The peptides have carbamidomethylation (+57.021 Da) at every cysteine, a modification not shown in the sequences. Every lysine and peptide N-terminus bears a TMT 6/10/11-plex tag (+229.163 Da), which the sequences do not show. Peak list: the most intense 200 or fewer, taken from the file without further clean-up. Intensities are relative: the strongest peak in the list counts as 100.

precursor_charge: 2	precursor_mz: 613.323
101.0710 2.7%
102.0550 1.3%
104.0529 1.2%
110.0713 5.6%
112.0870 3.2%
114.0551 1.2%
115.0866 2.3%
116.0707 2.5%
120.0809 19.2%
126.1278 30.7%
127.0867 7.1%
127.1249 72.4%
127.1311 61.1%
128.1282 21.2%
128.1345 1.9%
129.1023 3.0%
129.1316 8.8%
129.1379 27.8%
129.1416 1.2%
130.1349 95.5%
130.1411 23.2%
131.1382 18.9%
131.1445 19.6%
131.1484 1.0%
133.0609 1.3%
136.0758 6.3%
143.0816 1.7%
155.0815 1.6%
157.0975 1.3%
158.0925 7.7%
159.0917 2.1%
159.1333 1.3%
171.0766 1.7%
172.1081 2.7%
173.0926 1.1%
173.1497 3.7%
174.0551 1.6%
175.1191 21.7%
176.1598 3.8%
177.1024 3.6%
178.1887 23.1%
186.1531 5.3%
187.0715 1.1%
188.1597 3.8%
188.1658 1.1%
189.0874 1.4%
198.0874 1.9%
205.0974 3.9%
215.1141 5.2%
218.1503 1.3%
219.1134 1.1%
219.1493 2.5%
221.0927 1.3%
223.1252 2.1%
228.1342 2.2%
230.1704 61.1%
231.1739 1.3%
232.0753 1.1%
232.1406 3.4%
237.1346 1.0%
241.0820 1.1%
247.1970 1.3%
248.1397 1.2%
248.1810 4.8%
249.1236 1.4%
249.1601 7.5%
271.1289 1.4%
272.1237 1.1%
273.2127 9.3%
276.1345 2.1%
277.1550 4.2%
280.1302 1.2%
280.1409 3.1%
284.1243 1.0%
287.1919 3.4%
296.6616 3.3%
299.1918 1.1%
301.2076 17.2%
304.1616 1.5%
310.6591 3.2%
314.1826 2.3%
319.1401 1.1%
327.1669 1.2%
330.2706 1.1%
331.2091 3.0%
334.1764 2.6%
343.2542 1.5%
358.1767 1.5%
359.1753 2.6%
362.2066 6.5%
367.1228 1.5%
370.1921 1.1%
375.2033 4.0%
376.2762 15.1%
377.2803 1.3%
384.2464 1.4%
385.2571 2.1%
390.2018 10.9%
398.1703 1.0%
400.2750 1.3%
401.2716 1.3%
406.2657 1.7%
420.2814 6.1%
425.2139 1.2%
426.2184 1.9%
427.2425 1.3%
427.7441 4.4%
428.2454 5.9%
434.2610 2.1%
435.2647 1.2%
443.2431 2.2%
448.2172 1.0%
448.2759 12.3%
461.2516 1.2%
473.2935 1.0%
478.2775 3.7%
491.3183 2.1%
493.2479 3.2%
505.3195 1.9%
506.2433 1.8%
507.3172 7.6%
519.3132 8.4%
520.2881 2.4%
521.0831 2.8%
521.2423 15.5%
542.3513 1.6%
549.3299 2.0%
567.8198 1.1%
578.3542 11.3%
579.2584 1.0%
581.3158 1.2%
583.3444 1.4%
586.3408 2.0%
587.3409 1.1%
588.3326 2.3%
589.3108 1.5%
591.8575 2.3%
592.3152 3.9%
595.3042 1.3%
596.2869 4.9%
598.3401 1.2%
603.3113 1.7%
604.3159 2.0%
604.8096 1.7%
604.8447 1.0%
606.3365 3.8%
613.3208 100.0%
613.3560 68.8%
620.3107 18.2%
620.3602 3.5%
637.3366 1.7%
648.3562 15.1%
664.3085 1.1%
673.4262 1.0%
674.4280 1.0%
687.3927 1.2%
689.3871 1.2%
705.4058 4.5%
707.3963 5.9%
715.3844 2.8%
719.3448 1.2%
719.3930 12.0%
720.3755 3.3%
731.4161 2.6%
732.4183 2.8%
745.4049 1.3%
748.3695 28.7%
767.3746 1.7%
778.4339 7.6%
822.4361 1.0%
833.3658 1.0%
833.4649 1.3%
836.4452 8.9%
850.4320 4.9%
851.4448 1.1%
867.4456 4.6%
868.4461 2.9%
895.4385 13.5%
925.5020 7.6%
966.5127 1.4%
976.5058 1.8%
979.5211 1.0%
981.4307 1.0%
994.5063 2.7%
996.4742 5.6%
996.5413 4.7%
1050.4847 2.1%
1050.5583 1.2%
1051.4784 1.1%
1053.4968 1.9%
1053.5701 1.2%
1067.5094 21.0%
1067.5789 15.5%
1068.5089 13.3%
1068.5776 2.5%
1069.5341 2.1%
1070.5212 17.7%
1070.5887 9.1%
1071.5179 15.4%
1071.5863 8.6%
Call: CMVQFVGR
Est. probability: 0.99
Mods: only the fixed ones
Monoisotopic mass: 1224.6310 Da
Matched intensity: 56%
Cleavages seen: 7 of 7
Source protein: Mitochondrial carrier homolog 1 (MTCH1, Q9NZJ7)
Organism: Homo sapiens
Precursor neutral mass: 1224.631 Da
Order not fixed by the main ion series: none
Ion assignments:
imm Q 101.0710
imm M 104.0529
imm R-NH3 112.0870
imm F 120.0809
tag reporter 126.1278
tag reporter 127.1249
tag reporter 127.1311
tag reporter 128.1282
tag reporter 128.1345
tag reporter 129.1316
tag reporter 129.1379
tag reporter 129.1416
tag reporter 130.1349
tag reporter 130.1411
tag reporter 131.1382
tag reporter 131.1445
tag reporter 131.1484
y1-NH3 158.0925
y1 175.1191
y2-NH3 215.1141
intact tag 230.1704
intact tag 13C 231.1739
y2 232.1406
y3-NH3 314.1826
y3 331.2091
MVQ internal 359.1753
a1 362.2066
VQF internal 375.2033
b1 390.2018
y4-NH3 461.2516
y4 478.2775
a2 493.2479
MVQF internal 506.2433
b2 521.2423
y5-NH3 589.3108
a3 592.3152
precursor-H2O^2+ 604.3159
precursor-NH3^2+ 604.8096
y5 606.3365
precursor^2+ 613.3208
b3 620.3107
y6 705.4058
a4 720.3755
b4 748.3695
y7 836.4452
a5 867.4456
a5 13C 868.4461
b5 895.4385
a6 966.5127
b6 994.5063
Probably mixed in: AFAEAMK, charge 2, m/z 613.35; its peaks: y1 376.2762, b2 448.2759, y2 507.3172, b3 519.3132, y3 578.3542, b4 648.3562, y4 707.3963, b5 719.3930, y5 778.4339, b6 850.4320, y6 925.5020

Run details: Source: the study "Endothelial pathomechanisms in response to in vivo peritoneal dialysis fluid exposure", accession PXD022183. Species sampled: Homo sapiens. The sample was digested using trypsin. Mass spectrometer: Q Exactive. Fragmentation method: HCD.